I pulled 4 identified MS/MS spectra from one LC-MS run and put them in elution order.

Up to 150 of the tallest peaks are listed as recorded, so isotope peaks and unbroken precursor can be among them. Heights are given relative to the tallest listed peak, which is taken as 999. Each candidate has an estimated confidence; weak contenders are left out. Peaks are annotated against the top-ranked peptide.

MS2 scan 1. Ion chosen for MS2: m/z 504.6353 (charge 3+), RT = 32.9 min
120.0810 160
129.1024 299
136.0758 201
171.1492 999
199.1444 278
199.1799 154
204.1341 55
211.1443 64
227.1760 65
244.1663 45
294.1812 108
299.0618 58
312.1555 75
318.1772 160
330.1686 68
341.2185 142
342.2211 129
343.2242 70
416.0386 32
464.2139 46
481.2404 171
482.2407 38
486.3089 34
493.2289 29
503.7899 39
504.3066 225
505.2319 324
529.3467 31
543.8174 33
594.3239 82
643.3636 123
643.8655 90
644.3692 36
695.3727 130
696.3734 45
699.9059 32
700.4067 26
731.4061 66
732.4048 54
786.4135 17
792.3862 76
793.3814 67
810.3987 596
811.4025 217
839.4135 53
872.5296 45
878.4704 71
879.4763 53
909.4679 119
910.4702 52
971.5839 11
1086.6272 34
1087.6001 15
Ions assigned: 872.53 -> y7, 486.31 -> y8(2+), 1086.63 -> y9, 543.82 -> y9(2+), 643.36 -> y11(2+), 699.91 -> y12(2+), 227.18 -> b2, 199.18 -> a2, 643.87 -> y11(2+) 13C, 644.37 -> y11(2+) 13C2, 700.41 -> y12(2+) 13C
Sequence: ILAQDVAQLKEKR [0.90]
Calculated mass: 1510.8831 Da | Intensity explained: 11% | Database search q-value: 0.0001

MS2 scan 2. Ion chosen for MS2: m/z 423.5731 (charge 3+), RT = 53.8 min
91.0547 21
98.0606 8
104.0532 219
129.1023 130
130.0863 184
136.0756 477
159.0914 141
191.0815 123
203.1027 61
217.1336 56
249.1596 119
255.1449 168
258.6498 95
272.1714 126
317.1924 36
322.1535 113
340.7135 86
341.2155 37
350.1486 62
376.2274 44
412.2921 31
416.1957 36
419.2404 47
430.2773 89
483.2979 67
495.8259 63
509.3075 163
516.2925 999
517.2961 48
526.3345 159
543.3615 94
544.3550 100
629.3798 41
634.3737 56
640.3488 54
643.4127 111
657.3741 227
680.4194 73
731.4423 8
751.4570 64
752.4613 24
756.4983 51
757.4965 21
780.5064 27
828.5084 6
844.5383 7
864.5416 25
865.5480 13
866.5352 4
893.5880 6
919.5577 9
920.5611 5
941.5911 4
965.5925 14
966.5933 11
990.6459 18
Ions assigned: 643.41 -> y6, 756.50 -> y7, 919.56 -> y8, 350.15 -> b2, 129.10 -> y1-18, 130.09 -> y1-17, 322.15 -> a2, 136.08 -> imm(Y), 159.09 -> imm(W), 757.50 -> y7 13C, 920.56 -> y8 13C
Sequence: YWYLGPLKTK [0.90]
Calculated mass: 1267.6965 Da | Intensity explained: 26% | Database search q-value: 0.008
Probable second peptide in the scan: TTVTLAHLLAAR (3+, m/z 422.92): 203.10 -> b2, 317.19 -> y3, 430.28 -> y4, 543.36 -> y5, 680.42 -> y6, 751.46 -> y7, 864.54 -> y8, 965.59 -> y9

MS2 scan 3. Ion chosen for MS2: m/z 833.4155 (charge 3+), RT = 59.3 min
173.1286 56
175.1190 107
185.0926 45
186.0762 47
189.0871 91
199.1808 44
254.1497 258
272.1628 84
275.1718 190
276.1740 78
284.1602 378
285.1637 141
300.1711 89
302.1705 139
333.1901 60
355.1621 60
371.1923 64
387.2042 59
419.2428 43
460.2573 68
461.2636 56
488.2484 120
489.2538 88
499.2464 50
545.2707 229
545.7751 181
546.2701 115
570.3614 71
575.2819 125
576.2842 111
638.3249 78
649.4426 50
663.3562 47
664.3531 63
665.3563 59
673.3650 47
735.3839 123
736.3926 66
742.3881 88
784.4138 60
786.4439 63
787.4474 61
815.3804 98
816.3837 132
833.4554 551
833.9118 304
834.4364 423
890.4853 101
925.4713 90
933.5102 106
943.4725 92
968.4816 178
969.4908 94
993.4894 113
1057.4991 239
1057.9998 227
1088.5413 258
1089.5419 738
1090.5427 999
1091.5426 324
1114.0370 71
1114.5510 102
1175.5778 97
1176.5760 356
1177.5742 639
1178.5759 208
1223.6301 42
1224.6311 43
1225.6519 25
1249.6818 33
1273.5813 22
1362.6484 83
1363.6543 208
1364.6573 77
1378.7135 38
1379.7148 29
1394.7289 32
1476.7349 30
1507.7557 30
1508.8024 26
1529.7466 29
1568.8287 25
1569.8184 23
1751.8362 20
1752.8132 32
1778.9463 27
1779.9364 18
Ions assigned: 649.44 -> y5, 1249.68 -> y10, 1378.71 -> y11, 1507.76 -> y12, 1751.84 -> y14, 1057.50 -> y17(2+), 1114.04 -> y18(2+), 272.16 -> b3, 1176.58 -> b20(2+), 254.15 -> b3-18, 1058.00 -> y17(2+) 13C, 1379.71 -> y11 13C
Sequence: ASLLSFQDEEEENEEVFKVKK [0.90]
Calculated mass: 2497.2224 Da | Intensity explained: 13% | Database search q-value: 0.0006
Probable second peptide in the scan: TSLWSPGAEAGTMVKQ (2+, m/z 831.91): 189.09 -> b2, 275.17 -> y2, 302.17 -> b3, 488.25 -> b4, 575.28 -> b5, 1088.54 -> y11, 1175.58 -> y12

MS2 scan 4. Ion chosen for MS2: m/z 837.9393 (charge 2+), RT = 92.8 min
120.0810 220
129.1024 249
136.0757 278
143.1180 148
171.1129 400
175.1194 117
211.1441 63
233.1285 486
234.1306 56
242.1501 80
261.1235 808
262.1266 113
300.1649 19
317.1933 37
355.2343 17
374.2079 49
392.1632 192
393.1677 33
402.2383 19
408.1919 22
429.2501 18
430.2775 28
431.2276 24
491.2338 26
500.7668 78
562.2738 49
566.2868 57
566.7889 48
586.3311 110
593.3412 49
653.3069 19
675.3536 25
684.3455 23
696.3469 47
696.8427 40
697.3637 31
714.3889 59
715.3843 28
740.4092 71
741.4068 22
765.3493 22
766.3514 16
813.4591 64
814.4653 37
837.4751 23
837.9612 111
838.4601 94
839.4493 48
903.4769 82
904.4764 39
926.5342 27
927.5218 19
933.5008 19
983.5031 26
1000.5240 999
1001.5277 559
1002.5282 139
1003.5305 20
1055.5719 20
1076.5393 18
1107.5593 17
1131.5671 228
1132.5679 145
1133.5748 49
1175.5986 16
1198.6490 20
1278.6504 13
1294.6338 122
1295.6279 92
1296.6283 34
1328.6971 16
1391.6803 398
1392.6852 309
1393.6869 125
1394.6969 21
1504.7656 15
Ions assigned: 175.12 -> y1, 317.19 -> y3, 430.28 -> y4, 593.34 -> y5, 740.41 -> y6, 903.48 -> y7, 1000.52 -> y8, 500.77 -> y8(2+), 1131.57 -> y9, 566.29 -> y9(2+), 1294.63 -> y10, 1391.68 -> y11, 696.35 -> y11(2+), 1504.77 -> y12, 171.11 -> b2, 675.35 -> b6, 300.16 -> y3-17, 983.50 -> y8-17, 143.12 -> a2, 211.14 -> int(LP), 233.13 -> int(PY-28), 261.12 -> int(PY), 374.21 -> int(LPY), 392.16 -> int(PYM), 408.19 -> int(PYF), 120.08 -> imm(F), 136.08 -> imm(Y), 234.13 -> int(PY-28) 13C, 262.13 -> int(PY) 13C, 393.17 -> int(PYM) 13C, 566.79 -> y9(2+) 13C, 696.84 -> y11(2+) 13C, 741.41 -> y6 13C, 904.48 -> y7 13C, 1001.53 -> y8 13C, 1002.53 -> y8 13C2, 1003.53 -> y8 13C3, 1132.57 -> y9 13C, 1133.57 -> y9 13C2, 1295.63 -> y10 13C, 1296.63 -> y10 13C2, 1392.69 -> y11 13C, 1393.69 -> y11 13C2, 1394.70 -> y11 13C3
Sequence: VALPYMPYFYIAAR [0.99]
Calculated mass: 1673.8640 Da | Intensity explained: 84% | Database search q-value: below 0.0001

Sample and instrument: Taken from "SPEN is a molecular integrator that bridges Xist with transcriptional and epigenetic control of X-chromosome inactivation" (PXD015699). The biological source of the sample is Mus musculus. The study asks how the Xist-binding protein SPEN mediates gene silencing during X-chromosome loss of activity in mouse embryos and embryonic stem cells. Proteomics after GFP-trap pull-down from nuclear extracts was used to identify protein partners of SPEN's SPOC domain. The sample: material: nuclear extract; extract: GFP-trap immunoprecipitate. Peptides were generated by digestion with trypsin. The instrument was Q Exactive HF-X, and the fragmentation method was HCD.